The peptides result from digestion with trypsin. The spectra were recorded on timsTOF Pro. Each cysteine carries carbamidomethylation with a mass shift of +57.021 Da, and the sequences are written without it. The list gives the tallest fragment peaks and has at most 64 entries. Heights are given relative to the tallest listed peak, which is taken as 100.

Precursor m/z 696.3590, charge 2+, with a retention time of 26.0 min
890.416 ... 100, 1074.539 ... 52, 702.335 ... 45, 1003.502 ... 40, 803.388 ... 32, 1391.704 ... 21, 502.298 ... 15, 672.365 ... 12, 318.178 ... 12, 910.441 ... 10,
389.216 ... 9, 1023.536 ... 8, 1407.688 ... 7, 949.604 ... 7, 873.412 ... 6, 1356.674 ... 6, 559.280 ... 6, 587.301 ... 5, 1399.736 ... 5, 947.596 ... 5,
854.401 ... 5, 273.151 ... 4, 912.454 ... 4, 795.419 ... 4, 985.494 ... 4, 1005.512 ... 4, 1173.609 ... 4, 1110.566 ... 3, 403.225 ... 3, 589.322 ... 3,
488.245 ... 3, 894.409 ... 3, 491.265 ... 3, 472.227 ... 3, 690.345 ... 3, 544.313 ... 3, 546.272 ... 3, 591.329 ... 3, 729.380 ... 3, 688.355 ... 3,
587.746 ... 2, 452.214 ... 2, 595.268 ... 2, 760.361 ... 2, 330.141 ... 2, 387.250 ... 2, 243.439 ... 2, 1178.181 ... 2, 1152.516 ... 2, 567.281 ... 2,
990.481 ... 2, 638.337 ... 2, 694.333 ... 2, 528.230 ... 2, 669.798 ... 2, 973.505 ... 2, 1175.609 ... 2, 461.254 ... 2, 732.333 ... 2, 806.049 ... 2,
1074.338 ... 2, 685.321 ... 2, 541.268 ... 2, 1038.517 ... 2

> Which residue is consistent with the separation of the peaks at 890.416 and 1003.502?
The gap comes to 113.086. The residue that fits is leucine or isoleucine (L/I), residue mass 113.084.

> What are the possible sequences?
AFVALSTPTEAER
Estimated confidence: confident

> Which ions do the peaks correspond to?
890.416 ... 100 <y8>, 1074.539 ... 52 <y10>, 702.335 ... 45 <y6>, 1003.502 ... 40 <y9>, 803.388 ... 32 <y7>, 1391.704 ... 21 <prec>, 502.298 ... 15 <b5>, 672.365 ... 12 <b7-H2O>, 318.178 ... 12 <b3>, 910.441 ... 10 <unknown>,
389.216 ... 9 <b4>, 1023.536 ... 8 <unknown>, 1407.688 ... 7 <unknown>, 949.604 ... 7 <unknown>, 873.412 ... 6 <unknown>, 1356.674 ... 6 <unknown>, 559.280 ... 6 <unknown>, 587.301 ... 5 <y11++>, 1399.736 ... 5 <unknown>, 947.596 ... 5 <unknown>,
854.401 ... 5 <unknown>, 273.151 ... 4 <unknown>, 912.454 ... 4 <unknown>, 795.419 ... 4 <unknown>, 985.494 ... 4 <y9-H2O>, 1005.512 ... 4 <unknown>, 1173.609 ... 4 <y11>, 1110.566 ... 3 <unknown>, 403.225 ... 3 <unknown>, 589.322 ... 3 <b6>,
488.245 ... 3 <unknown>, 894.409 ... 3 <unknown>, 491.265 ... 3 <unknown>, 472.227 ... 3 <unknown>, 690.345 ... 3 <unknown>, 544.313 ... 3 <unknown>, 546.272 ... 3 <unknown>, 591.329 ... 3 <unknown>, 729.380 ... 3 <unknown>, 688.355 ... 3 <unknown>,
587.746 ... 2 <unknown>, 452.214 ... 2 <unknown>, 595.268 ... 2 <unknown>, 760.361 ... 2 <unknown>, 330.141 ... 2 <unknown>, 387.250 ... 2 <unknown>, 243.439 ... 2 <unknown>, 1178.181 ... 2 <unknown>, 1152.516 ... 2 <unknown>, 567.281 ... 2 <unknown>,
990.481 ... 2 <unknown>, 638.337 ... 2 <unknown>, 694.333 ... 2 <unknown>, 528.230 ... 2 <PTEAE internal>, 669.798 ... 2 <unknown>, 973.505 ... 2 <unknown>, 1175.609 ... 2 <unknown>, 461.254 ... 2 <unknown>, 732.333 ... 2 <unknown>, 806.049 ... 2 <unknown>,
1074.338 ... 2 <unknown>, 685.321 ... 2 <y6-NH3>, 541.268 ... 2 <unknown>, 1038.517 ... 2 <unknown>

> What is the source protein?
RRM domain-containing protein (PDIGIT_LOCUS10049, A0A9W4UMH0), residues 90 to 102.

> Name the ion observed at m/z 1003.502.
Assignment for m/z 1003.502: y9, i.e. the last 9 residues (LSTPTEAER), charge 1+.

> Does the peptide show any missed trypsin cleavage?
The peptide contains none.

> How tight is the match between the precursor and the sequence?
The calculated m/z equals 696.3619; accordingly, the error equals -4.2 ppm.